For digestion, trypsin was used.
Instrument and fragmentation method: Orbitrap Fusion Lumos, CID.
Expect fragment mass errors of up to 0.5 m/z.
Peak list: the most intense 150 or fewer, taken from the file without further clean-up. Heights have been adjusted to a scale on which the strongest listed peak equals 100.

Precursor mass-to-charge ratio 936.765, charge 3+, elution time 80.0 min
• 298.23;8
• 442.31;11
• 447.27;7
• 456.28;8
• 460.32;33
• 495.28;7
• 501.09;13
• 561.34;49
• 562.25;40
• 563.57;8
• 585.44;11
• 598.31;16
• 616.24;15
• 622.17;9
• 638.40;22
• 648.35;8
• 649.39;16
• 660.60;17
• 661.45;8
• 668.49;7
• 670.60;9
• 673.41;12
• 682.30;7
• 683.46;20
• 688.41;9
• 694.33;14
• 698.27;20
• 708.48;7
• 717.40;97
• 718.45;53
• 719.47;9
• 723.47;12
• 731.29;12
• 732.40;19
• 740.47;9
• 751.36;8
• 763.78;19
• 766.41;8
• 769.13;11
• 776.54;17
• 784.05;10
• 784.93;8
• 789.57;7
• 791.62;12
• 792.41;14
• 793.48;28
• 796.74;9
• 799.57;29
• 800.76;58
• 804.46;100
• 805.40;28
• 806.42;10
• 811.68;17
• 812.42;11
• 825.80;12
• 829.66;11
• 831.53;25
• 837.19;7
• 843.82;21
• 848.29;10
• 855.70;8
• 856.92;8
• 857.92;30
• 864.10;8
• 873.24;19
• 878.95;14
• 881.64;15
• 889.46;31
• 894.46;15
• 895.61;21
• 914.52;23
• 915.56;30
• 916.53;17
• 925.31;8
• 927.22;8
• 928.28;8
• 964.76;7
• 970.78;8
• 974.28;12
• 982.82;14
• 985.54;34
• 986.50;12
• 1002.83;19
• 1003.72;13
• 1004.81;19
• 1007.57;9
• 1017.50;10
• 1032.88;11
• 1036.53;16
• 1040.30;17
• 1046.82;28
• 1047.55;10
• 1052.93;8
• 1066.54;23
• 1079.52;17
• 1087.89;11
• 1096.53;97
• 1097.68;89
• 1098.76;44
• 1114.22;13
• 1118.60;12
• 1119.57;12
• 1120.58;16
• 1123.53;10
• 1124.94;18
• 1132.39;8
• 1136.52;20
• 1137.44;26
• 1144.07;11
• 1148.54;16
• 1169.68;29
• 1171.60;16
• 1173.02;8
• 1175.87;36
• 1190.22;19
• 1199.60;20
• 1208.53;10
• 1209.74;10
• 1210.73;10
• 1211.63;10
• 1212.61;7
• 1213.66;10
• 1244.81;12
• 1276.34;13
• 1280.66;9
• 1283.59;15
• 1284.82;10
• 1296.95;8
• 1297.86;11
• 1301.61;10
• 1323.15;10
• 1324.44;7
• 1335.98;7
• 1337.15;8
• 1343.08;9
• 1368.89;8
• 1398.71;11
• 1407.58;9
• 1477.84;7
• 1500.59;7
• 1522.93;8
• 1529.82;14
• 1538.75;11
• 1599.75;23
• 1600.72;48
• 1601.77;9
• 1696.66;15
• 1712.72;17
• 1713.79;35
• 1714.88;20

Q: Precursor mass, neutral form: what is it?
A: 2807.273 Da [(m/z − 1.00728) × 3].

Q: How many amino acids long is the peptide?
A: The peptide has 25 residues.

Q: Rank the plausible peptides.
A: GTYFFDYGNAFMNAIYESGVTEIAK
Probability correct: 0.99

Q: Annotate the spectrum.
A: 460.32 -> y4 | 561.34 -> y5 | 717.40 -> y7 | 804.46 -> y8 | 1096.53 -> y10 | 1209.74 -> y11 | 1280.66 -> y12 | 837.19 -> y15++ | 616.24 -> b5 | 731.29 -> b6 | 894.46 -> b7 | 1136.52 -> b10 | 1283.59 -> b11 | 1599.75 -> b14 | 800.76 -> b14++ | 1712.72 -> b15 | 442.31 -> y4-H2O | 1079.52 -> y10-NH3 | 598.31 -> b5-H2O | 718.45 -> y7 isotope | 805.40 -> y8 isotope